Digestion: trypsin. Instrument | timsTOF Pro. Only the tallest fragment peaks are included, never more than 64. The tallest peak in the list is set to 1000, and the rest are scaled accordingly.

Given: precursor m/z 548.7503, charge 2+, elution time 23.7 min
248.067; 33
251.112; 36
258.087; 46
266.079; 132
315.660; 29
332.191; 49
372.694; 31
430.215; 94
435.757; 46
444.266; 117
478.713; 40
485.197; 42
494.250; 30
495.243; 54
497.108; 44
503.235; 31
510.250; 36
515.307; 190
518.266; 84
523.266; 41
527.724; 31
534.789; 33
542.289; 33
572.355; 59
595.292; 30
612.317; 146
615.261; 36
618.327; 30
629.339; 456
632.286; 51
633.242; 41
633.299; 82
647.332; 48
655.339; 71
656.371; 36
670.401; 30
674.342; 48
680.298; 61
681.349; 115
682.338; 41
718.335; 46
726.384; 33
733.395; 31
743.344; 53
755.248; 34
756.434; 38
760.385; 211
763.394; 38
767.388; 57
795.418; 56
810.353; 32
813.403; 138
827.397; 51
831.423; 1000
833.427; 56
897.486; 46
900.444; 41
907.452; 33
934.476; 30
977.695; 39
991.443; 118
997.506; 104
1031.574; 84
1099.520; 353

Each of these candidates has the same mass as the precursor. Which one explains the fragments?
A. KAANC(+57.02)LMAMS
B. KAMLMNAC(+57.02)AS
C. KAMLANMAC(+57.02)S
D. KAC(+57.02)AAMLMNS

Answer C: KAMLANMAC(+57.02)S. Compare the matched b and y ions: 1 for A, 3 for B, 7 for C and 1 for D.

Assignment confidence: confident, 99%
Annotation: 248.07: y2-H2O, 266.08: y2, 430.22: internal-MLAN, 444.27: b4, 515.31: b5, 612.32: b6-NH3, 629.34: b6, 743.34: b7-NH3, 760.39: b7, 813.40: b8-H2O, 831.42: b8, 991.44: b9